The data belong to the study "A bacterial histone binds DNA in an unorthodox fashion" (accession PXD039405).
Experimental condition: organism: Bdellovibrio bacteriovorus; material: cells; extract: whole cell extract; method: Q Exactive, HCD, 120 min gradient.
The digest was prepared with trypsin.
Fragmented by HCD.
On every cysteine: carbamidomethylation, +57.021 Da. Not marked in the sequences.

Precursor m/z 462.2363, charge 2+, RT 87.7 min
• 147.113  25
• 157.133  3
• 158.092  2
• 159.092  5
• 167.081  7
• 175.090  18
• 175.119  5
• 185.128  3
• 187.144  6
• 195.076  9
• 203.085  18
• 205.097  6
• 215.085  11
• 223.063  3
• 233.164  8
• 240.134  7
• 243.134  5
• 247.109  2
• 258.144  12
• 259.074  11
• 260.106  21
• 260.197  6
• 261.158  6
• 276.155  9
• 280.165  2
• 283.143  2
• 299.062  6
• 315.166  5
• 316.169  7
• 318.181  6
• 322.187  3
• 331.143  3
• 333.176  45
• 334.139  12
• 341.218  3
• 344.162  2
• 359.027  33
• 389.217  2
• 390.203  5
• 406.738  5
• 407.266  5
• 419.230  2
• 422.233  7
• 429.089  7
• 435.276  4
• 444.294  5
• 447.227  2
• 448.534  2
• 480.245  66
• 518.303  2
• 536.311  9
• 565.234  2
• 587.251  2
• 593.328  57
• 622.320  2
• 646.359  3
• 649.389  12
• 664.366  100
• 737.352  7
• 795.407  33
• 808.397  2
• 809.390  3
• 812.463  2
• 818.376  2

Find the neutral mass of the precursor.
Result 922.458 Da; calc: (m/z − 1.00728) × 2.

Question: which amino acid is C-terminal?
That is lysine (K).

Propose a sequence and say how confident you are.
GAMALFGEK
P(correct): 0.99

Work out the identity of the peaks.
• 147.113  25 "y1"
• 157.133  3 "internal AL-CO"
• 158.092  2 "?"
• 159.092  5 "?"
• 167.081  7 "?"
• 175.090  18 "internal AM-CO"
• 175.119  5 "?"
• 185.128  3 "internal AL"
• 187.144  6 "?"
• 195.076  9 "?"
• 203.085  18 "internal AM"
• 205.097  6 "internal FG"
• 215.085  11 "?"
• 223.063  3 "?"
• 233.164  8 "internal LF-CO"
• 240.134  7 "?"
• 243.134  5 "?"
• 247.109  2 "?"
• 258.144  12 "y2-H2O"
• 259.074  11 "?"
• 260.106  21 "b3"
• 260.197  6 "?"
• 261.158  6 "internal LF"
• 276.155  9 "y2"
• 280.165  2 "?"
• 283.143  2 "?"
• 299.062  6 "?"
• 315.166  5 "y3-H2O"
• 316.169  7 "internal MAL"
• 318.181  6 "internal LFG"
• 322.187  3 "?"
• 331.143  3 "b4"
• 333.176  45 "y3"
• 334.139  12 "internal FGE"
• 341.218  3 "?"
• 344.162  2 "?"
• 359.027  33 "?"
• 389.217  2 "internal ALFG"
• 390.203  5 "?"
• 406.738  5 "?"
• 407.266  5 "?"
• 419.230  2 "?"
• 422.233  7 "?"
• 429.089  7 "?"
• 435.276  4 "?"
• 444.294  5 "?"
• 447.227  2 "internal LFGE"
• 448.534  2 "?"
• 480.245  66 "y4"
• 518.303  2 "?"
• 536.311  9 "?"
• 565.234  2 "?"
• 587.251  2 "?"
• 593.328  57 "y5"
• 622.320  2 "?"
• 646.359  3 "y6-H2O"
• 649.389  12 "?"
• 664.366  100 "y6"
• 737.352  7 "?"
• 795.407  33 "y7"
• 808.397  2 "?"
• 809.390  3 "?"
• 812.463  2 "?"
• 818.376  2 "?"

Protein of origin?
Alanine--tRNA ligase (alaS, Q8X3W8, Escherichia coli), residues 640 to 648 (not unique: other genes encoding it, 1).

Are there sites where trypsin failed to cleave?
Zero missed sites.

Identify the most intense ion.
The peak at m/z 664.366 comes from y6, that is, the last 6 residues (ALFGEK), charge 1+.

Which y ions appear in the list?
y1, y2, y3, y4, y5, y6 and y7.